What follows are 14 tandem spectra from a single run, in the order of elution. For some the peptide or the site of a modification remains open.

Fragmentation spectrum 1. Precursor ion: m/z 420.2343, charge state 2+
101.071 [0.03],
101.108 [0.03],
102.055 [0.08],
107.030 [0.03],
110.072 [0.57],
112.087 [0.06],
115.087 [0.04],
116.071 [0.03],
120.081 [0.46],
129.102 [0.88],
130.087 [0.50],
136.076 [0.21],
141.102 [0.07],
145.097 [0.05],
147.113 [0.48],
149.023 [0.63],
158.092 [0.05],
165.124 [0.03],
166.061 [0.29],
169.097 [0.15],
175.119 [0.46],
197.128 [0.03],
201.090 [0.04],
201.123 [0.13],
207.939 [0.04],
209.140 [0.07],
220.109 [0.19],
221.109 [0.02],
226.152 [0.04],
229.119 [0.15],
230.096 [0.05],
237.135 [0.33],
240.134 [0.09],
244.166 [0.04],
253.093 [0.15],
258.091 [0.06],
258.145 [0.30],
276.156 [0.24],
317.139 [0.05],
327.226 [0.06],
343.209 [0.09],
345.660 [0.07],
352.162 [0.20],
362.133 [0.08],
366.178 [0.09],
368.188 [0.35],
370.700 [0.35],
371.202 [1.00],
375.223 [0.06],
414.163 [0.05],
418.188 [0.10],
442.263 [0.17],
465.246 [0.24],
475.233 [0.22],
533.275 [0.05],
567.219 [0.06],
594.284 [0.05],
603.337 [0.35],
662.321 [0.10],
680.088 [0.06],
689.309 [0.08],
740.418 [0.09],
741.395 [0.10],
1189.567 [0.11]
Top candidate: VHDIVEK, probability 99%
Formula: C37H62N10O12
Theoretical neutral mass: 838.4549 Da
Explained intensity: 42%
Measured neutral mass: 838.454 Da
Fragment annotation: 101.11 Imm-K, 102.06 Imm-E, 110.07 Imm-H, 129.10 y1-H2O, 130.09 y1-NH3, 147.11 y1, 209.14 a2, 237.14 b2, 258.15 y2-H2O, 276.16 y2, 352.16 b3, 366.18 internal-HDI, 370.70 y6²⁺, 375.22 y3, 465.25 b4, 603.34 y5

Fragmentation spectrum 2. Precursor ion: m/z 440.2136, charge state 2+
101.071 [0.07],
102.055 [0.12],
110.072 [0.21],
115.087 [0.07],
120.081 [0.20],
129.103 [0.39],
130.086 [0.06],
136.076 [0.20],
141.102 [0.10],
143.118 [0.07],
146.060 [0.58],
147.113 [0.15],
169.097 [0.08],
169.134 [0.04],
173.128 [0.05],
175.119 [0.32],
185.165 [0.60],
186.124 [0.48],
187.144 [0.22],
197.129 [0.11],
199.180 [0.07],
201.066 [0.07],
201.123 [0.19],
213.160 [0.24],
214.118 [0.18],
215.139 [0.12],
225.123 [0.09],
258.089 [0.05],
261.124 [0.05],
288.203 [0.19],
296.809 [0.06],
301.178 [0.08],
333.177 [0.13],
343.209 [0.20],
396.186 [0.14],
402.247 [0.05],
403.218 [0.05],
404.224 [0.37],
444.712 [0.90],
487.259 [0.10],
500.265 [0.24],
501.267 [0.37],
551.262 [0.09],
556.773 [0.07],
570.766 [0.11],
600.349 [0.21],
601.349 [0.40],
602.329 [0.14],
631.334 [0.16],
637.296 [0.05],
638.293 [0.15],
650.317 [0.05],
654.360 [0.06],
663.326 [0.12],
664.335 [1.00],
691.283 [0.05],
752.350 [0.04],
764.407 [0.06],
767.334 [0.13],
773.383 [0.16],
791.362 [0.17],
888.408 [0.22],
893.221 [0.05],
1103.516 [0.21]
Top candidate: IEEDFAR, probability 85%
Formula: C38H58N10O14
Theoretical neutral mass: 878.4134 Da
Explained intensity: 8%
Measured neutral mass: 878.413 Da
Fragment annotation: 102.06 Imm-E, 120.08 Imm-F, 175.12 y1, 215.14 a2, 225.12 b2-H2O, 637.30 y5

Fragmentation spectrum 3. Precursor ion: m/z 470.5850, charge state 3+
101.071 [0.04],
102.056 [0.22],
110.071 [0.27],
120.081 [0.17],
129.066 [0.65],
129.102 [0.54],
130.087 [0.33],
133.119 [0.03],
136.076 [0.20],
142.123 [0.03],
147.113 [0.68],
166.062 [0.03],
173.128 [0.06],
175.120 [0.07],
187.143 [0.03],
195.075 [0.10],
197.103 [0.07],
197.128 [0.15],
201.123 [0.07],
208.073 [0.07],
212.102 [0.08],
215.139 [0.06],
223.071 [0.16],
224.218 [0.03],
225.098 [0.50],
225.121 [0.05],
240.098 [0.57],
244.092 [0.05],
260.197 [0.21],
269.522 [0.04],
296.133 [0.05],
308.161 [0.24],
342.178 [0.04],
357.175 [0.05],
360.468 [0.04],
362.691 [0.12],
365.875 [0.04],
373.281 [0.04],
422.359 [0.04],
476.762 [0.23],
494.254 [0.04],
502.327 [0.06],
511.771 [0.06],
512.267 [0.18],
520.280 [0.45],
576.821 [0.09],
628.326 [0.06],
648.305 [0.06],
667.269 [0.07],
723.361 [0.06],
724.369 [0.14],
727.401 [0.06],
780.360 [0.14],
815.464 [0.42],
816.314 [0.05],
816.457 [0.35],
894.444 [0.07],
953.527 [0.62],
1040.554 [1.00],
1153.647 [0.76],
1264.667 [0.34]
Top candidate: EQISHAQNELIK, probability 99%
Formula: C60H100N18O21
Theoretical neutral mass: 1408.7310 Da
Explained intensity: 39%
Measured neutral mass: 1408.733 Da
Fragment annotation: 101.07 Imm-Q, 102.06 a1, 110.07 Imm-H, 129.10 y1-H2O, 130.09 y1-NH3, 147.11 y1, 187.14 y3²⁺, 240.10 b2-H2O, 260.20 y2, 296.13 internal-SHA, 357.18 internal-NEL, 373.28 y3, 476.76 y8²⁺, 502.33 y4, 511.77 y9-NH3²⁺, 520.28 y9²⁺, 576.82 y10²⁺, 648.31 b6-H2O, 727.40 y6-NH3, 815.46 y7

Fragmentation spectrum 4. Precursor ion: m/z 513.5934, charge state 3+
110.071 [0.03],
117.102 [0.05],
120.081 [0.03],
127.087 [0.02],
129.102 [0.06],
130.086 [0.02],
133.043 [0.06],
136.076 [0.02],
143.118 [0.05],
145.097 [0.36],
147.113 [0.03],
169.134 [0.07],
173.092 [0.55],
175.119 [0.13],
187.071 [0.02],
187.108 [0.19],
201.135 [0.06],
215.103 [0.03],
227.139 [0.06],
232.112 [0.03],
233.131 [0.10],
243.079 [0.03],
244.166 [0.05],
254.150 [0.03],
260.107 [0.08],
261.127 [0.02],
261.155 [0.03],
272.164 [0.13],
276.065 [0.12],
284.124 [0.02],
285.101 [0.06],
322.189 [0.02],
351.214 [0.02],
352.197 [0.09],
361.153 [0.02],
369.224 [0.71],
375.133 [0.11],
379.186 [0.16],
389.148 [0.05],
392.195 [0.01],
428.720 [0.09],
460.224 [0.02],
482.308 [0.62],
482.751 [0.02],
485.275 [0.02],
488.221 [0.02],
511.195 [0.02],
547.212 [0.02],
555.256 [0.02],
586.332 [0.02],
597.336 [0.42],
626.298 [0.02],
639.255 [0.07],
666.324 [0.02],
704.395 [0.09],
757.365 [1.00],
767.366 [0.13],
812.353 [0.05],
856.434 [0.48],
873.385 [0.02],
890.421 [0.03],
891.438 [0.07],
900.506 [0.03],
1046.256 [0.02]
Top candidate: HM[Oxidation]PEQPVTNQLTK, probability 90%
Formula: C65H107N19O22S
Theoretical neutral mass: 1537.7559 Da
Explained intensity: 6%
Measured neutral mass: 1537.758 Da
Fragment annotation: 110.07 Imm-H, 129.10 y1-H2O, 130.09 y1-NH3, 147.11 y1, 285.10 b2, 511.20 b4, 639.26 b5, 704.40 y6, 900.51 y8

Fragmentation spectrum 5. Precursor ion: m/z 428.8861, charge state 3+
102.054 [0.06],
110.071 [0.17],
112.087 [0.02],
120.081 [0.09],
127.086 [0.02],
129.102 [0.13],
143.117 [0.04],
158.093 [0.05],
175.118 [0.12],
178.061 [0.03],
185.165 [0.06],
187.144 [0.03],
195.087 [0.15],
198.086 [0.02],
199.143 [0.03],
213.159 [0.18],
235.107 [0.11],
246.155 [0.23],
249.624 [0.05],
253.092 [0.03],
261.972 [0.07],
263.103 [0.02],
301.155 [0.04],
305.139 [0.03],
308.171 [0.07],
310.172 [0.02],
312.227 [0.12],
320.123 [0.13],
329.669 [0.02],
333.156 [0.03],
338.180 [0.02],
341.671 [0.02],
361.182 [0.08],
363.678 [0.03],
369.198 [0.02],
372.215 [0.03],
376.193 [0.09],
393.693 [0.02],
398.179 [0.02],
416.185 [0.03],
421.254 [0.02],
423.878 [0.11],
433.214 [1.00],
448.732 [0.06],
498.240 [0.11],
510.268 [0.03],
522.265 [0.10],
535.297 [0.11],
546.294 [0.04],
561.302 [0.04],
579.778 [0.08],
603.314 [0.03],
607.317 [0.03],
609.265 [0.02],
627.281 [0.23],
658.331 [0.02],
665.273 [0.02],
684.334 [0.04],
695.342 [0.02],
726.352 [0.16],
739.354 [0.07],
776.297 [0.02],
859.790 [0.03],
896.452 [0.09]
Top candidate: GHILNM[Oxidation]GIGGSGR, probability 99%
Formula: C52H89N19O17S
Theoretical neutral mass: 1283.6405 Da
Explained intensity: 40%
Measured neutral mass: 1283.636 Da
Fragment annotation: 110.07 Imm-H, 112.09 Imm-R-NH3, 158.09 y1-NH3, 175.12 y1, 195.09 b2, 308.17 b3, 333.16 b6-NH3²⁺, 341.67 b6²⁺, 376.19 y4, 416.19 y5-NH3, 421.25 b4, 433.21 y5, 535.30 b5, 546.29 y6, 603.31 y7, 739.35 b7
Likely interfering peptide: KDFGLVEHDAR [z=3] - 246.16 y2, 361.18 y3, 498.24 y4, 561.30 b5, 627.28 y5, 726.35 y6, 896.45 y8

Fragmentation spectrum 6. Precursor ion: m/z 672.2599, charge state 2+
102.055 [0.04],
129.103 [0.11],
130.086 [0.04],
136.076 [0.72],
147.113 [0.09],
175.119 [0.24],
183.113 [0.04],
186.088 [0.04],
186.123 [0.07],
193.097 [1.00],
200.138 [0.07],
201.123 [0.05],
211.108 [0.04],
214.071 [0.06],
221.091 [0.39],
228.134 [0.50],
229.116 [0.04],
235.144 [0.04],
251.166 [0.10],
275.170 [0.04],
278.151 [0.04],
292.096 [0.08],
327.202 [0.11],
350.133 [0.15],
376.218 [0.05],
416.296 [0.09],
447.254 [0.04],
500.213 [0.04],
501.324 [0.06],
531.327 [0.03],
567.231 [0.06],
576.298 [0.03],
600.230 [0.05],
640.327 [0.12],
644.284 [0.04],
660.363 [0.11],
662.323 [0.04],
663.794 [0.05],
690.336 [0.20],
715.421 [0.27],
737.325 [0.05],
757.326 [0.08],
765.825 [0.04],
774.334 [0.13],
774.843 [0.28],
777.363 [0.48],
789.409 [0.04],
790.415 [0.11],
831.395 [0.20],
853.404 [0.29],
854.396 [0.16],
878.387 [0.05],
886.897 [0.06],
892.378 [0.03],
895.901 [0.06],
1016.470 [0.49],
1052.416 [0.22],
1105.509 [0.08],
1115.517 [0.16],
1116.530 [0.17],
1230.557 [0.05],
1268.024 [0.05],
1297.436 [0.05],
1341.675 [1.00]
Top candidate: SGM[Oxidation]C[Carbamidomethyl]DPLC[Carbamidomethyl]EMK, probability 90%
Formula: C51H86N14O20S4
Theoretical neutral mass: 1342.5026 Da
Explained intensity: 13%
Measured neutral mass: 1342.505 Da
Fragment annotation: 102.06 Imm-E, 129.10 y1-H2O, 130.09 y1-NH3, 147.11 y1, 278.15 y2, 292.10 b3, 567.23 y4, 600.23 y9²⁺, 777.36 y6, 892.38 y7, 1052.42 y8
Likely interfering peptide: INVYYNEATGAK [z=2] - 228.13 b2, 275.17 y3, 327.20 b3, 376.22 y4, 447.25 y5, 576.30 y6, 690.34 y7, 853.40 y8, 1016.47 y9

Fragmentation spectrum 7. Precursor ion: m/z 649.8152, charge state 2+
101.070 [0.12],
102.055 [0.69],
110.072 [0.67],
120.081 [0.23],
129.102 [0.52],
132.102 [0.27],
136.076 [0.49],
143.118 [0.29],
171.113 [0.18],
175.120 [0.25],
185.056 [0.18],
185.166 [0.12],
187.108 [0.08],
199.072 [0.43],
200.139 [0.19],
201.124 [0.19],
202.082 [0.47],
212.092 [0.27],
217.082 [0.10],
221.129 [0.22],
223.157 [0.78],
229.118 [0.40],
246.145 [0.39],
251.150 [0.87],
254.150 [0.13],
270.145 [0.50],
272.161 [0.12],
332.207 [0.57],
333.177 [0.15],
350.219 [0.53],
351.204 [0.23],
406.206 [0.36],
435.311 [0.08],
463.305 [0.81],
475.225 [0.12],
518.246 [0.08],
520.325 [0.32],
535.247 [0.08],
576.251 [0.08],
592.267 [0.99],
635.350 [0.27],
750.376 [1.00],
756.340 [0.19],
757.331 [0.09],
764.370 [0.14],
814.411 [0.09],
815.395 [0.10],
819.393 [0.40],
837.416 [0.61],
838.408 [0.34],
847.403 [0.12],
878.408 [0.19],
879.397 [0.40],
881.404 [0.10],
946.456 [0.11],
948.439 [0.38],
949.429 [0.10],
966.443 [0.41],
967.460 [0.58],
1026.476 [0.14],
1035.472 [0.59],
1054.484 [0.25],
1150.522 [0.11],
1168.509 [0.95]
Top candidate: HIVLGDDSESNI, probability 99%
Formula: C54H87N15O22
Theoretical neutral mass: 1297.6150 Da
Explained intensity: 55%
Measured neutral mass: 1297.616 Da
Fragment annotation: 102.06 Imm-E, 110.07 Imm-H, 132.10 y1, 143.12 internal-LG-CO, 171.11 internal-LG, 199.07 internal-SE-H2O, 202.08 internal-SN, 217.08 internal-SE, 223.16 a2, 229.12 y2-NH3, 246.15 y2, 251.15 b2, 332.21 b3-H2O, 333.18 y3, 350.22 b3, 435.31 a4, 463.31 b4, 518.25 b10-H2O²⁺, 520.33 b5, 635.35 b6, 750.38 b7, 819.39 b8-H2O, 837.42 b8, 948.44 b9-H2O, 966.44 b9, 1035.47 b10-H2O

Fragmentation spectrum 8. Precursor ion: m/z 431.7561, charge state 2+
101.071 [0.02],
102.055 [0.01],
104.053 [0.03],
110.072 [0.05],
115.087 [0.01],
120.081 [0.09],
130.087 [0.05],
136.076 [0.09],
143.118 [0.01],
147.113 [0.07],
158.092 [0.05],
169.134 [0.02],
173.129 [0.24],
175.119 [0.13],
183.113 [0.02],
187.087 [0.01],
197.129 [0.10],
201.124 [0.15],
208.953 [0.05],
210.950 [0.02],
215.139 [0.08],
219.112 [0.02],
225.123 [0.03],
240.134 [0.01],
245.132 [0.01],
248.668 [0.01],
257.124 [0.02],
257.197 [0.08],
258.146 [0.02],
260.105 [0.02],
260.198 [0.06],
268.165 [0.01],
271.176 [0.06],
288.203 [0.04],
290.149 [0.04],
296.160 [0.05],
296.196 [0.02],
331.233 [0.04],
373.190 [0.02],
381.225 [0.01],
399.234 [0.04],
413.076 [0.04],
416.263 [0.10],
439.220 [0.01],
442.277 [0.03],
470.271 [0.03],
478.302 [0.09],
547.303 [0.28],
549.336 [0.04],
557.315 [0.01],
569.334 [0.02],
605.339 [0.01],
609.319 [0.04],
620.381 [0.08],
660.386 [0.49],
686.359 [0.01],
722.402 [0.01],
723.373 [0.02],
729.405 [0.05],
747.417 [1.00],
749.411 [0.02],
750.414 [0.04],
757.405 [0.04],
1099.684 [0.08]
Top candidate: ELAAFALK, probability 99%
Formula: C41H67N9O11
Theoretical neutral mass: 861.4960 Da
Explained intensity: 15%
Measured neutral mass: 861.498 Da
Fragment annotation: 102.06 a1, 120.08 Imm-F, 130.09 y1-NH3, 147.11 y1, 215.14 a2, 225.12 b2-H2O, 260.20 y2, 296.16 b3-H2O, 331.23 y3, 478.30 y4, 549.34 y5, 620.38 y6

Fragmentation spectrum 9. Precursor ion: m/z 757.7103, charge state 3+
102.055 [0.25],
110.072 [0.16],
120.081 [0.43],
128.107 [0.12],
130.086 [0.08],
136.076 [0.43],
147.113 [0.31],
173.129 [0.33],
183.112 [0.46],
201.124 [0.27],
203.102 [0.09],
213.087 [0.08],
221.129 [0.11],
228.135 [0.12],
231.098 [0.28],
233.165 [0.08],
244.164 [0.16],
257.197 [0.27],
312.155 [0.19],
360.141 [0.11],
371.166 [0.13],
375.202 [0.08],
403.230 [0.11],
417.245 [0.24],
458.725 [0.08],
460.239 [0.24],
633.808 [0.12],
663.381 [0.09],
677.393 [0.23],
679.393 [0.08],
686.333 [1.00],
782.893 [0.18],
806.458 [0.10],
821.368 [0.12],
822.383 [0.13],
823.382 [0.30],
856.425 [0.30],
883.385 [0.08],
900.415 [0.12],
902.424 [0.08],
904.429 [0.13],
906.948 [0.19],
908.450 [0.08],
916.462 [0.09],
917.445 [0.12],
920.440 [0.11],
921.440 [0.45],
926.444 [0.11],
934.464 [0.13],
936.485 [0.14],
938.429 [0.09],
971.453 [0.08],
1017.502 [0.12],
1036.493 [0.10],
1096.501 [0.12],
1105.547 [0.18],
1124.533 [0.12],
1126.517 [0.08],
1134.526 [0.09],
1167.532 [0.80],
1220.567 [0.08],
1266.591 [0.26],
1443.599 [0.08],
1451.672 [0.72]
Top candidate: VTEETFLNAVAC[Carbamidomethyl]LHPEPTDK, probability 90%
Formula: C99H155N25O34S
Theoretical neutral mass: 2270.0889 Da
Explained intensity: 61%
Measured neutral mass: 2270.109 Da
Fragment annotation: 102.06 Imm-E, 110.07 Imm-H, 120.08 Imm-F, 130.09 y1-NH3, 147.11 y1, 173.13 a2, 183.11 b2-H2O, 201.12 b2, 203.10 internal-TE-CO, 213.09 internal-TE-H2O, 228.14 internal-LN, 231.10 internal-TE, 312.16 b3-H2O, 360.14 internal-TEE, 375.20 internal-FLN, 460.24 y4, 633.81 y11²⁺, 686.33 y6, 782.89 y14²⁺, 823.38 y7, 856.43 y15²⁺, 906.95 y16²⁺, 934.46 b8, 936.49 y8, 1096.50 y9, 1167.53 y10, 1266.59 y11, 1451.67 y13

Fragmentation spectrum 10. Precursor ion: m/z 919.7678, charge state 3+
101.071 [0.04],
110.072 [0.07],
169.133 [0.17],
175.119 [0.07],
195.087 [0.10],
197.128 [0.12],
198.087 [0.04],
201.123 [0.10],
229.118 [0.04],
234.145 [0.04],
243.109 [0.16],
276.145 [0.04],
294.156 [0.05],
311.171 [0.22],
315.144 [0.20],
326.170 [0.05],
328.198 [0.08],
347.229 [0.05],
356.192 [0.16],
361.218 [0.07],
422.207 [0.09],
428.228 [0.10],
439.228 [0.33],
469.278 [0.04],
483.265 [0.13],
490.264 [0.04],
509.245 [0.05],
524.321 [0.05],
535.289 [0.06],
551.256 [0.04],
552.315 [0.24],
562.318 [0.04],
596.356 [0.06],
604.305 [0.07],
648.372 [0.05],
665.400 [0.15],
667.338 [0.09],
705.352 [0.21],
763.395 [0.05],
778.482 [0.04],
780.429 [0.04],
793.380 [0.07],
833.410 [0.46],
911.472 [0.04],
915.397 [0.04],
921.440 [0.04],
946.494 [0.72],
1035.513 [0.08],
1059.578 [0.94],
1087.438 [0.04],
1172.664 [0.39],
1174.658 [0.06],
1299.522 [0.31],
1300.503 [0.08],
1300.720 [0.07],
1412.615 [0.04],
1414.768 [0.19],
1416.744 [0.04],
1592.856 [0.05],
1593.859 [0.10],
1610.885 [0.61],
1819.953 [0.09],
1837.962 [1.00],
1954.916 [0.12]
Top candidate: LNQVSTC[Carbamidomethyl]PLGGFDNHFC[Carbamidomethyl]VDIPPNR, probability 60%
Measured neutral mass: 2756.282 Da
Fragment annotation: 101.07 Imm-Q, 110.07 Imm-H, 175.12 y1, 328.20 a3, 356.19 b3, 483.27 y4, 596.36 y5, 1954.92 y17
Likely interfering peptide: DIPVNQIIIQTNESVR [z=2] - 229.12 b2, 326.17 b3, 361.22 y3, 490.26 y4, 604.31 y5, 667.34 b6, 705.35 y6, 780.43 b7, 833.41 y7, 946.49 y8, 1059.58 y9, 1172.66 y10, 1300.72 y11, 1414.77 y12, 1610.89 y14

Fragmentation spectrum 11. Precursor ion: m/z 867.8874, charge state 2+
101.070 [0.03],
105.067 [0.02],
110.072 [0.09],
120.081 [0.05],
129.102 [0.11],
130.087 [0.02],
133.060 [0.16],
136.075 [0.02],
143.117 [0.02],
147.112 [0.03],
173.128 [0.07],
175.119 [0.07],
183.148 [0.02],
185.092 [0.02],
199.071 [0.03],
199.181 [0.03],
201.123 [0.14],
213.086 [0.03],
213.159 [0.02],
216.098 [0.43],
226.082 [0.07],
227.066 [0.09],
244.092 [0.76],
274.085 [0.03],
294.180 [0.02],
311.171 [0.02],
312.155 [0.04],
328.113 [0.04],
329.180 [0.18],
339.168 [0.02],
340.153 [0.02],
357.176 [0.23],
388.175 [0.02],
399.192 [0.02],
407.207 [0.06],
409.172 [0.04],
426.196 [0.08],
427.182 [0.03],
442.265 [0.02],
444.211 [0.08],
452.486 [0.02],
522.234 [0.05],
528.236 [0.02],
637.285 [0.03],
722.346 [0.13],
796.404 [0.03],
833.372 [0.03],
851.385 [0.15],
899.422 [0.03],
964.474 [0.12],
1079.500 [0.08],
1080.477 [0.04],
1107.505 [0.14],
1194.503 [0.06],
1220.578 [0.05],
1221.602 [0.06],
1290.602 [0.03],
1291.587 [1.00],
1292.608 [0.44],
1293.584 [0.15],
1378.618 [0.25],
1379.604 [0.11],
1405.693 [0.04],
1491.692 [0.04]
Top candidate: DQLSPDDLESLDMTR, probability 90%
Formula: C70H115N19O30S
Theoretical neutral mass: 1733.7778 Da
Explained intensity: 67%
Measured neutral mass: 1733.760 Da
Fragment annotation: 101.07 Imm-Q, 173.13 internal-LS-CO, 175.12 y1, 185.09 internal-SP, 201.12 internal-LS, 213.09 internal-PD, 216.10 a2, 226.08 b2-H2O, 227.07 b2-NH3, 244.09 b2, 328.11 internal-PDD, 329.18 a3, 339.17 b3-H2O, 340.15 b3-NH3, 357.18 b3, 407.21 y3, 426.20 y7²⁺, 427.18 b4-NH3, 444.21 b4, 522.23 y4, 637.29 y11-H2O²⁺, 722.35 y6, 833.37 y7-H2O, 851.39 y7, 964.47 y8, 1079.50 y9, 1291.59 y11, 1378.62 y12, 1491.69 y13

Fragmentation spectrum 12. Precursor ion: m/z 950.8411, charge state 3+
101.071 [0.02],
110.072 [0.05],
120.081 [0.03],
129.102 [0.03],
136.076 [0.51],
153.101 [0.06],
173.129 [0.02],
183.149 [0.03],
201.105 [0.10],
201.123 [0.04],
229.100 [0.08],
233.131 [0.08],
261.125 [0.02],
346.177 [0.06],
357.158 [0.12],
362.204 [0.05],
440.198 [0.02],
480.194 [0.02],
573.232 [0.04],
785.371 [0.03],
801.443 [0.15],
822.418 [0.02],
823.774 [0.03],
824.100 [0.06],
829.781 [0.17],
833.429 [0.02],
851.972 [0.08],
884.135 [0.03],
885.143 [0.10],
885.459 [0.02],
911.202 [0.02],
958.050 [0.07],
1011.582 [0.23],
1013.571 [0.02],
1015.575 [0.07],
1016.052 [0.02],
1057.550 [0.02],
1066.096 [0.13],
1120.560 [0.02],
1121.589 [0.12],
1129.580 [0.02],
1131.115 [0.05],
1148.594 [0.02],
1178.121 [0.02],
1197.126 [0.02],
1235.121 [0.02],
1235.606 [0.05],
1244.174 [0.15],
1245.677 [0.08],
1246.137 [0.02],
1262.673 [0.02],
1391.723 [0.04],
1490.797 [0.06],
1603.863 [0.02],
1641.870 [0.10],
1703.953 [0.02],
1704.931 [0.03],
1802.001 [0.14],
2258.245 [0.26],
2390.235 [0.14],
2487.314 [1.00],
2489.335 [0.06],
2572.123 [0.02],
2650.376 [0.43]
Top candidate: LSYPMQTDLVVLVENHPLPTQLSQK, probability 99%
Formula: C128H208N32O39S
Theoretical neutral mass: 2849.4997 Da
Explained intensity: 78%
Measured neutral mass: 2849.501 Da
Fragment annotation: 101.07 Imm-Q, 110.07 Imm-H, 129.10 y1-H2O, 136.08 Imm-Y, 173.13 a2, 201.11 internal-PM-CO, 201.12 b2, 229.10 internal-PM, 346.18 b3-H2O, 357.16 internal-PMQ, 362.20 y3, 573.23 internal-PMQTD, 801.44 y7, 829.78 y22³⁺, 851.97 y15²⁺, 884.14 y23³⁺, 958.05 y17²⁺, 1011.58 y9, 1015.58 y18²⁺, 1066.10 y19²⁺, 1121.59 y20-NH3²⁺, 1244.17 y22²⁺, 1245.68 y11-NH3, 1262.67 y11, 1391.72 y12, 1490.80 y13, 1603.86 y14, 1802.00 y16, 2390.24 y21, 2487.31 y22, 2489.34 b22, 2650.38 y23

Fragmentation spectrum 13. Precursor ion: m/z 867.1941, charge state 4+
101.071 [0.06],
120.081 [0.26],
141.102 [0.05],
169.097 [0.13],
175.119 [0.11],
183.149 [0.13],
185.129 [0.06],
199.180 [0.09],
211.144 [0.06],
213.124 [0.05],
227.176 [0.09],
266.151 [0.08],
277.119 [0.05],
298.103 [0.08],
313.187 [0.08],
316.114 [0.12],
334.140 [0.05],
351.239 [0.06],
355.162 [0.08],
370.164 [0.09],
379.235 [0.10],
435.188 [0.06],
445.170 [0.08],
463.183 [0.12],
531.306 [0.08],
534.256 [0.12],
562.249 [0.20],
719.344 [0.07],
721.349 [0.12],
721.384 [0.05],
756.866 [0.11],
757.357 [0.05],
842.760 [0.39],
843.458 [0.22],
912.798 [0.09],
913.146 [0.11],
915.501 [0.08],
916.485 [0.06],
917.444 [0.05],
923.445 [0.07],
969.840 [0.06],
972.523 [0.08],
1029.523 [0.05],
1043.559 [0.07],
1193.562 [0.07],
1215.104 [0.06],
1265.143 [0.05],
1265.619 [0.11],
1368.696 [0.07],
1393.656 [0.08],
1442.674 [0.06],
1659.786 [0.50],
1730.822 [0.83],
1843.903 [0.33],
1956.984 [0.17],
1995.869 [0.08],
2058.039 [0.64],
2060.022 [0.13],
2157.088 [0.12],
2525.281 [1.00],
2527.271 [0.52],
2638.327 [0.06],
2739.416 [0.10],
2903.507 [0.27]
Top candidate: EGEFVPAPLPGNTVTLIAFAGNSLHVDSDEGRR, probability 99%
Formula: C152H237N43O50
Theoretical neutral mass: 3464.7324 Da
Explained intensity: 59%
Measured neutral mass: 3464.747 Da
Fragment annotation: 120.08 Imm-F, 141.10 internal-PA-CO, 169.10 internal-PA, 175.12 y1, 183.15 internal-PL-CO, 185.13 internal-IA, 199.18 internal-LI-CO, 211.14 internal-PL, 227.18 internal-LI, 266.15 internal-PAP, 277.12 internal-EF, 298.10 b3-H2O, 316.11 b3, 334.14 internal-GEF, 379.24 internal-PAPL, 435.19 a4, 445.17 b4-H2O, 463.18 b4, 534.26 a5, 562.25 b5, 719.34 y6, 721.35 y13²⁺, 756.87 y14²⁺, 842.76 y24³⁺, 912.80 y26³⁺, 1029.52 y19²⁺, 1215.10 y23²⁺, 1368.70 y26²⁺, 1659.79 y15, 1730.82 y16, 1843.90 y17, 1956.98 y18, 2058.04 y19, 2157.09 y20

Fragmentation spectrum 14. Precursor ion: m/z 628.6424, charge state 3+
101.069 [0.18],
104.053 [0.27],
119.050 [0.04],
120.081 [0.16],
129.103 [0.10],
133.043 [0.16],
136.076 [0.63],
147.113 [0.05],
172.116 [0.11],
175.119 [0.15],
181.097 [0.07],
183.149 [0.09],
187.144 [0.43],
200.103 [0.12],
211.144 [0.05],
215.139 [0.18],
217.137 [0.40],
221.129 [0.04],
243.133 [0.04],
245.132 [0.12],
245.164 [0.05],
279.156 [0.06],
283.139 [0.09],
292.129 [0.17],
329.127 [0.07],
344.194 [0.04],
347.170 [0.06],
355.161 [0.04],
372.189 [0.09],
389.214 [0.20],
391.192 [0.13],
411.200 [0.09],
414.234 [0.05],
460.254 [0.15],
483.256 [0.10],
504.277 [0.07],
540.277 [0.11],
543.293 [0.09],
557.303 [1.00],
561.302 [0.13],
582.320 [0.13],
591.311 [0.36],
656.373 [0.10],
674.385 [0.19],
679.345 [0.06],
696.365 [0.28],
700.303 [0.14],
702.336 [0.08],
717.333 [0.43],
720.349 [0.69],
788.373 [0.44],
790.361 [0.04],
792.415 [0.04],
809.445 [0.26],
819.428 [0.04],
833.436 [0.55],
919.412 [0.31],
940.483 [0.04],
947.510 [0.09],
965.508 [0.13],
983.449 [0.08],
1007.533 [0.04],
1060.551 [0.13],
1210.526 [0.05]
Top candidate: TLAQFLYQMAC[Carbamidomethyl]PANQK, probability 99%
Formula: C83H130N22O24S2
Theoretical neutral mass: 1882.9070 Da
Explained intensity: 59%
Measured neutral mass: 1882.905 Da
Fragment annotation: 101.07 Imm-Q, 104.05 Imm-M, 120.08 Imm-F, 129.10 y1-H2O, 133.04 Imm-C(cam), 136.08 Imm-Y, 147.11 y1, 187.14 a2, 200.10 internal-AQ, 215.14 b2, 279.16 y5²⁺, 283.14 internal-PAN, 292.13 internal-YQ, 329.13 internal-AC[Carbamidomethyl]P, 347.17 internal-AQF, 372.19 y3-NH3, 389.21 y3, 411.20 internal-PANQ, 414.23 b4, 460.25 y4, 540.28 y5-NH3, 543.29 b5-H2O, 557.30 y5, 561.30 b5, 656.37 b6-H2O, 674.39 b6, 700.30 y6-NH3, 717.33 y6, 788.37 y7, 919.41 y8, 965.51 b8, 1210.53 y10
Likely interfering peptide: MIPISANVNIIESLTDR [z=3] - 175.12 y1, 245.13 b2, 391.19 y3, 504.28 y4, 591.31 y5, 720.35 y6, 833.44 y7

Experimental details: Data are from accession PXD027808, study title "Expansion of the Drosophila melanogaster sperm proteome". Origin (species): Drosophila melanogaster. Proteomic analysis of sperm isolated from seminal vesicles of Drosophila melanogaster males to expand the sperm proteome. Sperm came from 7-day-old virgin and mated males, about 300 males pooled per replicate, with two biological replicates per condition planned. The sample: strain: w1118; material: sperm from seminal vesicles; time: 7 days old; medium: cornmeal medium. Protease for the digest: trypsin. Acquisition instrument: Q Exactive.